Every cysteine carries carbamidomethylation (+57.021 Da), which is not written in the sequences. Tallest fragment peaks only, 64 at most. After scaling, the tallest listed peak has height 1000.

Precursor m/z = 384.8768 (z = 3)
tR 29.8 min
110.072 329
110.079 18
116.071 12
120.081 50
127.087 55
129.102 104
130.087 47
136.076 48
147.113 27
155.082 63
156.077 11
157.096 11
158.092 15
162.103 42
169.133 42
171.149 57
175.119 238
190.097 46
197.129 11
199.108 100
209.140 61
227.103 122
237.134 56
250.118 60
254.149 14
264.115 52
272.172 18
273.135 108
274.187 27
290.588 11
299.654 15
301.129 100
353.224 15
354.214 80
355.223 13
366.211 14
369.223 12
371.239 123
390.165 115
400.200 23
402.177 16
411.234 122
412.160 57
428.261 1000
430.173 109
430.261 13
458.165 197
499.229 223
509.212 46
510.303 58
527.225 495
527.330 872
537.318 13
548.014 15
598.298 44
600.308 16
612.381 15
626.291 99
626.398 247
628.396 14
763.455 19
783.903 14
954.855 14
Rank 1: PEYHVVGPVR
Posterior probability: 99%
Alternative assignments: none found
Mods: none
Error: -0.1 ppm
Intensity explained: 87%
Bonds covered: 8 of 9
Source protein: A disintegrin and metalloproteinase with thrombospondin motifs 12 (ADAMTS12, P58397)
Location: 50-59
Species: Homo sapiens
Observed mass: 1151.609 Da
Ions assigned:
110.072 329 (H immonium)
110.079 18 (?)
116.071 12 (?)
120.081 50 (?)
127.087 55 (internal GP-CO)
129.102 104 (internal VG-CO)
130.087 47 (?)
136.076 48 (Y immonium)
147.113 27 (?)
155.082 63 (internal GP)
156.077 11 (?)
157.096 11 (internal VG)
158.092 15 (y1-NH3)
162.103 42 (?)
169.133 42 (internal PV-CO)
171.149 57 (?)
175.119 238 (y1)
190.097 46 (?)
197.129 11 (internal PV)
199.108 100 (a2)
209.140 61 (internal HV-CO)
227.103 122 (b2)
237.134 56 (internal HV)
250.118 60 (?)
254.149 14 (internal VGP)
264.115 52 (b4 2+)
272.172 18 (?)
273.135 108 (internal YH-CO)
274.187 27 (y2)
290.588 11 (?)
299.654 15 (?)
301.129 100 (internal YH)
353.224 15 (?)
354.214 80 (y3-NH3)
355.223 13 (?)
366.211 14 (?)
369.223 12 (?)
371.239 123 (y3)
390.165 115 (b3)
400.200 23 (internal YHV)
402.177 16 (?)
411.234 122 (y4-NH3)
412.160 57 (internal EYH-H2O)
428.261 1000 (y4)
430.173 109 (internal EYH)
430.261 13 (?)
458.165 197 (?)
499.229 223 (a4)
509.212 46 (b4-H2O)
510.303 58 (y5-NH3)
527.225 495 (b4)
527.330 872 (y5)
537.318 13 (?)
548.014 15 (?)
598.298 44 (a5)
600.308 16 (?)
612.381 15 (?)
626.291 99 (b5)
626.398 247 (y6)
628.396 14 (?)
763.455 19 (y7)
783.903 14 (?)
954.855 14 (?)

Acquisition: The sample analysed here came from Homo sapiens. Spectra were acquired by HCD fragmentation.